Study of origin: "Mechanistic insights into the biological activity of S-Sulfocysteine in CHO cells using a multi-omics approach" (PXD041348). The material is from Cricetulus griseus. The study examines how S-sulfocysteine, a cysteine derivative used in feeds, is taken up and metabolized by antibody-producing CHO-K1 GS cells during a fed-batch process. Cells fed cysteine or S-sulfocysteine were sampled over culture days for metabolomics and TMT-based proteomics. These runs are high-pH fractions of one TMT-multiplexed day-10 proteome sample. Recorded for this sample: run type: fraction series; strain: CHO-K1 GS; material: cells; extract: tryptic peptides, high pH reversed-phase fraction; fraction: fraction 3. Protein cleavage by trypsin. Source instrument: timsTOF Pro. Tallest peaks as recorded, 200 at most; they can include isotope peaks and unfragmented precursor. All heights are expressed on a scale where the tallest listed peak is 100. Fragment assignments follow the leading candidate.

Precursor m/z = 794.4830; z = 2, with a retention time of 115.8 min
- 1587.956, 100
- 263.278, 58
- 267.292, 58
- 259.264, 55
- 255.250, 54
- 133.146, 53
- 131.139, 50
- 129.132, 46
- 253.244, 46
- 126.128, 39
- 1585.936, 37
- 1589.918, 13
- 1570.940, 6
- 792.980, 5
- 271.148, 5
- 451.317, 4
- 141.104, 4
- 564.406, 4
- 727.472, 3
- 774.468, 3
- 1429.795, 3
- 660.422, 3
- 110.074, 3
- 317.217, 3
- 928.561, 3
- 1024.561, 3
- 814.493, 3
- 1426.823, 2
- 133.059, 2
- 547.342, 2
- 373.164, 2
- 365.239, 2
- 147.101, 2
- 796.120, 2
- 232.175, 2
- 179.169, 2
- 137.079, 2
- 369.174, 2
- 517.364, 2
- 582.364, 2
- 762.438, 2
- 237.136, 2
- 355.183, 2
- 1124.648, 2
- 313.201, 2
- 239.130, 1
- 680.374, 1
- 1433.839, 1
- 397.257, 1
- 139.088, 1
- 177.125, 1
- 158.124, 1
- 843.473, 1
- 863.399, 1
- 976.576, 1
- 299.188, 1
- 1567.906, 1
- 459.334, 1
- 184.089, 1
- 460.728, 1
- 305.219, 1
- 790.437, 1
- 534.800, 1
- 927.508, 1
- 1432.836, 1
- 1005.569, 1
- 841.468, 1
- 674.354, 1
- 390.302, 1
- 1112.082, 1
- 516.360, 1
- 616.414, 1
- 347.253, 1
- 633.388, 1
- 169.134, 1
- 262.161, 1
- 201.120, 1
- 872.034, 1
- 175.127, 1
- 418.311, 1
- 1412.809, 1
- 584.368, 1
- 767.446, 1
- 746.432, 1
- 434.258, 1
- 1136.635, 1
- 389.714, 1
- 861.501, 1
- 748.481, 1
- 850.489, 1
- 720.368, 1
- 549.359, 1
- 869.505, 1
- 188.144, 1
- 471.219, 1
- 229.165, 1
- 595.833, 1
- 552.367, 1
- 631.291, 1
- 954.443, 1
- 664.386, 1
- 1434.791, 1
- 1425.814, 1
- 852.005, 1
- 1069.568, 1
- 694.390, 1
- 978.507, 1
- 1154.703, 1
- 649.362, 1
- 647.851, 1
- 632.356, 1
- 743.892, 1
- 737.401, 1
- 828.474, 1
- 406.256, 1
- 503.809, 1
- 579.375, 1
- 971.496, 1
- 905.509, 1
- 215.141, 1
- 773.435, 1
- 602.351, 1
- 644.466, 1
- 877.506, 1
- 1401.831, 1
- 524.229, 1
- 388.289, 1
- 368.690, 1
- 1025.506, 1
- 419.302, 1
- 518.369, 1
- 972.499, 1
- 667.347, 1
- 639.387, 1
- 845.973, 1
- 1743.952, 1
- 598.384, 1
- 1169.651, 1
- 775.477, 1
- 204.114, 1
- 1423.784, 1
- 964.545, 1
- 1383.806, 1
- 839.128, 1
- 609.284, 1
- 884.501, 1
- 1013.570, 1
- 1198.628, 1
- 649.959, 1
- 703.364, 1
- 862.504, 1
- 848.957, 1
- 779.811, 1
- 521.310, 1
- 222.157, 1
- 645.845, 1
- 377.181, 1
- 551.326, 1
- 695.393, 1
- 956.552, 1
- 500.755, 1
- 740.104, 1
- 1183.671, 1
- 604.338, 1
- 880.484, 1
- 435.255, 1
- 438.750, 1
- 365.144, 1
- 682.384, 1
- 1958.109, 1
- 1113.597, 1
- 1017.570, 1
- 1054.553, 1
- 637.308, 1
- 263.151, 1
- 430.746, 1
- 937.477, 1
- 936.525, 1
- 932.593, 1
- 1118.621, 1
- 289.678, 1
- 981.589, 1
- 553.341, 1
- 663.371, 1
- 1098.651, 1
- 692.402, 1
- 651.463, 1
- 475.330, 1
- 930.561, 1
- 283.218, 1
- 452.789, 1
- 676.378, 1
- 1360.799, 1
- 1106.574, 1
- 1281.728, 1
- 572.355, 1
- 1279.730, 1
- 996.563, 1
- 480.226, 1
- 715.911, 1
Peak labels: 451.317: y1 +K[+304.2071], 564.406: y2 +L, 727.472: y3 +Y, 814.493: y4 +S, 521.310: y6++ +IN, 1154.703: y7 +L, 434.258: b1 +[+304.2071]-E, 547.342: b2 +L, 660.422: b3 +I, 774.468: b4 +N, 861.501: b5 +S, 1024.561: b6 +Y, 843.473: b5-H2O, 406.256: a1, 996.563: a6, 1587.956: parent, 126.128: reporter ion, 129.132: reporter ion, 131.139: reporter ion, 133.146: reporter ion, 775.477: b4 13C, 862.504: b5 13C
Proposed peptide: [+304.2071]-ELINSYLK[+304.2071]
Match probability: 90%
Formula: C61[13C]14H124N12[15N]4O20
Theoretical neutral mass: 1586.9529 Da
Bond coverage: 7 of 7
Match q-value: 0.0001